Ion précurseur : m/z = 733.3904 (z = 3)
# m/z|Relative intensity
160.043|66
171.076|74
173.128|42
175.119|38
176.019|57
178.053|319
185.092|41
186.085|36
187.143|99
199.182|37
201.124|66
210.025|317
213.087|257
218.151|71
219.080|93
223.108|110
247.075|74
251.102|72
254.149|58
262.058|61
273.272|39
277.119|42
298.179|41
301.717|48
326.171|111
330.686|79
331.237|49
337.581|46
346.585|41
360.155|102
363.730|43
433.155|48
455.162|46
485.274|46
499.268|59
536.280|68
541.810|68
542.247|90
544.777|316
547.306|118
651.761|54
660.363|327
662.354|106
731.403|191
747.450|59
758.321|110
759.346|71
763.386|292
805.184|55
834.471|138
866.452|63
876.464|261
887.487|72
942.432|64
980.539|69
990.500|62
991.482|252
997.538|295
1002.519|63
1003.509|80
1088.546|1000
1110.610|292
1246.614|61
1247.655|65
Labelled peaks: 1088.546 y10, 544.777 y10++, 997.538 b8, 763.386 y7, 1110.610 b9, 876.464 y8, 213.087 internal PD, 991.482 y9, 834.471 b7, 547.306 y5, 326.171 internal LPD, 223.108 internal SY-CO, 542.247 internal PDLTD, 251.102 internal SY, 218.151 y2, 201.124 y2-NH3, 499.268 b8++, 747.450 b6, 331.237 y3, 433.155 internal TDSE, 277.119 internal FE, 185.092 internal PD-CO
Best hit: KKFETLSYLPDLTDSELAK
Reliability: 0.99
Mods: none | Chemical formula: C100H160N22O33 | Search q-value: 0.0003 | Measured neutral mass: 2197.149 Da | Stretches of unproven order: K1-L6, T13-D14, S15-E16, A18-K19

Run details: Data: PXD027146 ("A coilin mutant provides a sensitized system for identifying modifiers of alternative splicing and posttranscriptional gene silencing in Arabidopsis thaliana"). The sample is from Arabidopsis thaliana. Experimental condition: strain: Col-0; material: seedlings; time: 2 weeks old. Proteins were subjected to digestion with trypsin. Fragment spectra were generated by HCD and measured on Q Exactive.